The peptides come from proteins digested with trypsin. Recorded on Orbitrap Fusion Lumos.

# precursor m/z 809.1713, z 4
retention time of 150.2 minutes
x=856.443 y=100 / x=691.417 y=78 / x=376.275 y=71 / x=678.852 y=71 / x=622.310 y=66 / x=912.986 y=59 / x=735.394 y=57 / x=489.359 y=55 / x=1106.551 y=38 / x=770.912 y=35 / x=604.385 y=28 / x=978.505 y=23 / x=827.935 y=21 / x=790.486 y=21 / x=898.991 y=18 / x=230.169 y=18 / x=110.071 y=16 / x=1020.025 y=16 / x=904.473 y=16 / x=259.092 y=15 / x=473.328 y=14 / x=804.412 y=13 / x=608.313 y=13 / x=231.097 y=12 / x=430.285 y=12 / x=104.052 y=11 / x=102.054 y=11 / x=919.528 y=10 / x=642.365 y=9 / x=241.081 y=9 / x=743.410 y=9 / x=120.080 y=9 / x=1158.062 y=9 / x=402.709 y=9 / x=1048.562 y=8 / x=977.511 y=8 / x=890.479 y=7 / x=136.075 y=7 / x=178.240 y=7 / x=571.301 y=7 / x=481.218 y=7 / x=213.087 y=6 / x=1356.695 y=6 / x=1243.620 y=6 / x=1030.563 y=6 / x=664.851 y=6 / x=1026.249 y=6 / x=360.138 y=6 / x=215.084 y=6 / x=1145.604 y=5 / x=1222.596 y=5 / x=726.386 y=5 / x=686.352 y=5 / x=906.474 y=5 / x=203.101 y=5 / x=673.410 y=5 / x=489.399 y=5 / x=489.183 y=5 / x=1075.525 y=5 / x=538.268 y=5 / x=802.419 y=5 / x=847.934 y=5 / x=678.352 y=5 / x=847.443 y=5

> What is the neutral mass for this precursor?
3232.656 Da, calculated as (m/z − 1.00728) × 4.

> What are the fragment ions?
- 102.054: imm(E)
- 104.052: imm(M)
- 110.071: imm(H)
- 136.075: imm(Y)
- 203.101: int(TE-28)
- 213.087: int(PD)
- 230.169: intact tag
- 231.097: int(TE)
- 241.081: int(EE-18)
- 259.092: int(EE)
- 360.138: int(TEE)
- 376.275: y1
- 430.285: b2
- 489.183: int(TEEE)
- 489.359: y2
- 604.385: y3
- 622.310: b9^2
- 642.365: b4
- 673.410: y4-18
- 678.852: b10^2
- 691.417: y4
- 726.386: b11-18^2
- 735.394: b11^2
- 743.410: b5
- 770.912: b12^2
- 790.486: y5
- 827.935: b13^2
- 847.934: b14-17^2
- 856.443: b14^2
- 904.473: b15-17^2
- 906.474: b6
- 912.986: b15^2
- 919.528: y6
- 977.511: b7
- 978.505: b16^2
- 1020.025: b17-18^2
- 1030.563: y7-18
- 1048.562: y7
- 1106.551: b8
- 1158.062: b19^2
- 1222.596: b20^2
- 1243.620: b9
- 1356.695: b10

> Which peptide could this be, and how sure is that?
[TMT6plex]-SIPDTYAEHLIANGLMTEEEVSDIK[TMT6plex]
Posterior probability: 99%
Could also be: none in contention

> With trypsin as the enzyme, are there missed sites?
Missed sites: 0.